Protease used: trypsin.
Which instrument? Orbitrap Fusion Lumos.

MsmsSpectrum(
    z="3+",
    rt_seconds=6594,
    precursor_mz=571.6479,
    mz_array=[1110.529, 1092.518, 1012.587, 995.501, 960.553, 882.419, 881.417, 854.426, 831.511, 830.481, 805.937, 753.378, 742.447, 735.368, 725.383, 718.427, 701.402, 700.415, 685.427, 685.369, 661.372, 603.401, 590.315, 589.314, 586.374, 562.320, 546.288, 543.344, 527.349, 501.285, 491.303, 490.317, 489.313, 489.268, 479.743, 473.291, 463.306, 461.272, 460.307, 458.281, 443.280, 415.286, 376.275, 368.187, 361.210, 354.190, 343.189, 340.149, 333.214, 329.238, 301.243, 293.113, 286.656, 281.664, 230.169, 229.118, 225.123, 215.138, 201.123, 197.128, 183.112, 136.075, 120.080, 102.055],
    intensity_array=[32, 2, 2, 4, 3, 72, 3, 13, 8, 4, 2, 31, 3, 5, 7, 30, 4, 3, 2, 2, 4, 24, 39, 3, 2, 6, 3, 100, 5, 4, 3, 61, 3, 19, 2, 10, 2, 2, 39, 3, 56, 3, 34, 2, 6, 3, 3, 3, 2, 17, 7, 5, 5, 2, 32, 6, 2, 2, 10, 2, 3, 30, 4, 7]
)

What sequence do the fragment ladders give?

The neutral mass is 1711.922 Da for the 3+ precursor at m/z 571.6479.

y-ion ladder, read starting at the C-terminus, from H2O plus a proton (19.018):
y1 376.275: +357.257 = K(+229.16)
y2 490.317: +114.042 = N
y3 603.401: +113.084 = L/I
y4 718.427: +115.026 = D
y5 831.511: +113.084 = L/I
y6 960.553: +129.042 = E
Gap from the last y ion to MH+: 752.38 = an open gap

b ladder from the N-terminus, baseline proton = 1.007:
b1 361.210: +360.203 = M with the terminal +229.16
b2 489.268: +128.058 = Q
b3 590.315: +101.047 = T
b4 753.378: +163.063 = Y
b5 882.419: +129.041 = E
b6 995.501: +113.082 = L/I
b7 1110.529: +115.028 = D
The gap from the last b ion to the whole peptide (MH+, less water) is 584.39, which corresponds to an open gap

[+229.1629]-MQTYEIDLNK[+229.1629] matches; calculated mass 1711.922 Da. Note that the steps do not separate L from I.

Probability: 99%
Peaks accounted for: immonium E at 102.055 | immonium Y at 136.075 | internal-ID-CO at 201.123 | internal-ID at 229.118 | whole tag at 230.169 | internal-YE at 293.113 | a1 at 333.214 | b1 at 361.210 | y1 at 376.275 | a2 at 461.272 | y2-NH3 at 473.291 | b2 at 489.268 | y2 at 490.317 | y3-NH3 at 586.374 | b3 at 590.315 | y3 at 603.401 | y4-H2O at 700.415 | y4-NH3 at 701.402 | y4 at 718.427 | a4 at 725.383 | b4-H2O at 735.368 | b4 at 753.378 | y5 at 831.511 | a5 at 854.426 | b5 at 882.419 | y6 at 960.553 | b6 at 995.501 | b7-H2O at 1092.518 | b7 at 1110.529